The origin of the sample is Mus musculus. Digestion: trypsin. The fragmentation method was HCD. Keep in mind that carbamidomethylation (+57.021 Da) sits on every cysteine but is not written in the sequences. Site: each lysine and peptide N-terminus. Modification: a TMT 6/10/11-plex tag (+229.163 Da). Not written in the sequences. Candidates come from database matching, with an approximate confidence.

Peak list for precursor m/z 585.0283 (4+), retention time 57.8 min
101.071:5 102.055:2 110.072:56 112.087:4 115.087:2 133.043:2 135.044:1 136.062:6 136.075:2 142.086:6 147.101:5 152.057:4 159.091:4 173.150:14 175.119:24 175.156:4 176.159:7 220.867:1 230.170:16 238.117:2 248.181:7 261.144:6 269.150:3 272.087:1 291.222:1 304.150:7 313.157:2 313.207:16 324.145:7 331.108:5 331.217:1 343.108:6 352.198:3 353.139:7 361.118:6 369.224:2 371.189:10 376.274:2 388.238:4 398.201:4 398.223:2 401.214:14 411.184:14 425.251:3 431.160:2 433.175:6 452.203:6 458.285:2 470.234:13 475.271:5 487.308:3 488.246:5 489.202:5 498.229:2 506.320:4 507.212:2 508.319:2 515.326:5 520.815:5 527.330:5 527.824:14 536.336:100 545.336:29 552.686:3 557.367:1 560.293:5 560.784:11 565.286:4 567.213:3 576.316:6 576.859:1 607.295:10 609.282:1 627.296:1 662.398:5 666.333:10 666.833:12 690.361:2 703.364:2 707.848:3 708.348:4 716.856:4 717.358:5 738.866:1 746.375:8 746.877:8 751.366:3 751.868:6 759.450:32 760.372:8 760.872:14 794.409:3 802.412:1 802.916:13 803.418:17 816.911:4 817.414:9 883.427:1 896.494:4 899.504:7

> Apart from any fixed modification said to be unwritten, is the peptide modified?
Yes, specifically phosphorylation on S15.

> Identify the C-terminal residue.
R = arginine.

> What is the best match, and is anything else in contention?
SASTNCLRPDTSLHS[Phospho]PER
Confidence: 99%

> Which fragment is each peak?
175.119: y1 | 401.214: y3 | 353.139: y5++ | 388.238: b2 | 475.271: b3 | 576.316: b4 | 690.361: b5 | 560.293: b8++ | 666.333: b10++ | 716.856: b11++ | 760.372: b12++ | 816.911: b13++ | 470.234: y4-H3PO4 | 607.295: y5-H3PO4 | 304.150: y5-H3PO4++ | 707.848: b11-H2O++ | 708.348: b11-NH3++ | 751.366: b12-H2O++ | 102.055: imm E | 110.072: imm H | 112.087: imm R-NH3 | 133.043: imm C(cam) | 230.170: cleaved tag | 666.833: b10++ isotope | 717.358: b11++ isotope | 751.868: b12-H2O++ isotope | 760.872: b12++ isotope

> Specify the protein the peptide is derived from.
Regulating synaptic membrane exocytosis protein 1 (Rims1, Q99NE5), residues 885 to 902.

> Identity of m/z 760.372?
m/z 760.372 = b12++; the first 12 residues (SASTNCLRPDTS), charge 2+.

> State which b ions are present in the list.
b2, b3, b4, b5, b8, b10, b11, b12 and b13.

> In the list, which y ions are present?
y1, y3 and y5.